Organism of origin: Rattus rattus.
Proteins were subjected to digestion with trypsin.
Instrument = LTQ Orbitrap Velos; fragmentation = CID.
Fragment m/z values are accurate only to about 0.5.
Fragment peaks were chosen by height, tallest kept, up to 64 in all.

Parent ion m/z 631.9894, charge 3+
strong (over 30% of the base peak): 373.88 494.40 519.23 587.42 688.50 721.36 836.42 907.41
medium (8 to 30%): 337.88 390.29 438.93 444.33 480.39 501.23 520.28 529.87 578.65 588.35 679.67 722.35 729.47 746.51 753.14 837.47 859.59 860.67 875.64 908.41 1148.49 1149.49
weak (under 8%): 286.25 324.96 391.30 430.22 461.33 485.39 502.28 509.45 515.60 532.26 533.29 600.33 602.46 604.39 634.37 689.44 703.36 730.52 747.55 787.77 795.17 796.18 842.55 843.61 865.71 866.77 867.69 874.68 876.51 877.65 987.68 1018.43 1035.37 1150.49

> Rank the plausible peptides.
(+304.21)-RLGDLQADSDESQR
Reliability: 99%

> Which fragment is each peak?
{"373.88": "b4++", "587.42": "b8++", "494.40": "b6++", "519.23": "y4", "688.50": "b10++", "721.36": "y6", "907.41": "y8", "836.42": "y7", "746.51": "b4", "1148.49": "y10", "529.87": "b7++", "390.29": "y3", "753.14": "b11++", "729.47": "b4-NH3", "520.28": "y4 iso1", "722.35": "y6 iso1", "859.59": "b5", "679.67": "b10-H2O++", "1149.49": "y10 iso1", "837.47": "y7 iso1", "501.23": "y4-H2O", "908.41": "y8 iso1", "578.65": "b8-H2O++", "987.68": "b6", "747.55": "b4 iso1", "1018.43": "y9-NH3", "842.55": "b5-NH3", "634.37": "y5", "461.33": "b1", "1035.37": "y9", "391.30": "y3 iso1", "703.36": "y6-H2O", "286.25": "y2-NH3", "730.52": "b4-NH3 iso1"}

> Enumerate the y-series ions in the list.
y3, y4, y5, y6, y7, y8, y9 and y10.

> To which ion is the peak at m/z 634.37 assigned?
That's y5 at m/z 634.37, in other words the last 5 residues (DESQR), charge 1+.